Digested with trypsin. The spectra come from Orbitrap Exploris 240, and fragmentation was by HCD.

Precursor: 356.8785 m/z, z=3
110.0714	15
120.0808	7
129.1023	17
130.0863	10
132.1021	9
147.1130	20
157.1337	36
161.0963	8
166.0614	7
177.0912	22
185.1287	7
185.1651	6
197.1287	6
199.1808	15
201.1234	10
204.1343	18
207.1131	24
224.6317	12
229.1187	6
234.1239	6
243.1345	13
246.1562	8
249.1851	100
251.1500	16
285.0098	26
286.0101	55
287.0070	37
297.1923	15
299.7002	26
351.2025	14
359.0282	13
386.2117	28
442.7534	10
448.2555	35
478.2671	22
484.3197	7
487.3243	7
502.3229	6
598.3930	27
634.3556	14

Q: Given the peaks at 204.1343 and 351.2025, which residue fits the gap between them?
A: The step is 147.0682; phenylalanine (F) has residue mass 147.0684 and matches it.

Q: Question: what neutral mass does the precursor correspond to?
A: A neutral mass of 1067.614 Da follows from (m/z − 1.00728) × 3.

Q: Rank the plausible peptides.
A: ALLHSVPFGK [0.99]

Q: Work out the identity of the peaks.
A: 157.1337 -> a2 | 448.2555 -> y4 | 386.2117 -> y7²⁺ | 147.1130 -> y1 | 204.1343 -> y2 | 129.1023 -> y1-H2O | 110.0714 -> immonium H | 634.3556 -> y6 | 351.2025 -> y3 | 224.6317 -> y4²⁺ | 442.7534 -> y8²⁺ | 130.0863 -> y1-NH3 | 120.0808 -> immonium F | 185.1287 -> b2

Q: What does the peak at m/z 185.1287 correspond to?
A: The signal at m/z 185.1287 is annotated b2: the first 2 residues (AL), charge 1+.

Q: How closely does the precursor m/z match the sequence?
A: The m/z calculates to 356.8782, so the error is +0.8 ppm.

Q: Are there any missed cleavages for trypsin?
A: None were missed.